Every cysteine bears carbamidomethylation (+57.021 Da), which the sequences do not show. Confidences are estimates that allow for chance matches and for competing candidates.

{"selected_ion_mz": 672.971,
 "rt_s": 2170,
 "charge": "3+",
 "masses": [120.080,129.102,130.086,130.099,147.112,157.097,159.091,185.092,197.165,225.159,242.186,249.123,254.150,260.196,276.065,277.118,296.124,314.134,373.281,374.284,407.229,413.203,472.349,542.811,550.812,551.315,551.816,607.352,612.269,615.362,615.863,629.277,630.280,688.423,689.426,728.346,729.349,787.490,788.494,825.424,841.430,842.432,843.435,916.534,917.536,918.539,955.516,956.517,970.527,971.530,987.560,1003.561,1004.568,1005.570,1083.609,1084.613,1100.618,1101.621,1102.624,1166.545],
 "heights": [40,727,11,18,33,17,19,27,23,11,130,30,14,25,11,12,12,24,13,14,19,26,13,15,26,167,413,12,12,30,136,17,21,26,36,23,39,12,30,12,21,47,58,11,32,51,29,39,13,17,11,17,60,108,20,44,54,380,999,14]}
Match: FECDVTVENWDSKPYK (prob. 0.90)
Molecular formula: C90H129N21O30S
Monoisotopic mass: 2015.8935 Da
Share of listed intensity explained: 21%
Bonds covered: 4 of 15
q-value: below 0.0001
Fragment annotation: 147.112: y1, 407.229: y3, 1166.545: y9, 277.118: b2, 129.102: y1-H2O, 130.086: y1-NH3, 249.123: a2, 120.080: F immonium, 159.091: W immonium
Probably co-isolated: IKPSEVSEVLLK (2+), giving 242.186: b2, 260.196: y2, 373.281: y3, 472.349: y4, 688.423: y6, 787.490: y7, 916.534: y8, 1003.561: y9, 1100.618: y10

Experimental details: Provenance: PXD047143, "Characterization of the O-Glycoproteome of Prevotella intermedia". The sample was prepared from Prevotella intermedia ATCC 25611 = DSM 20706. Protein cleavage by trypsin. The experiment used Orbitrap Fusion Lumos as its mass spectrometer.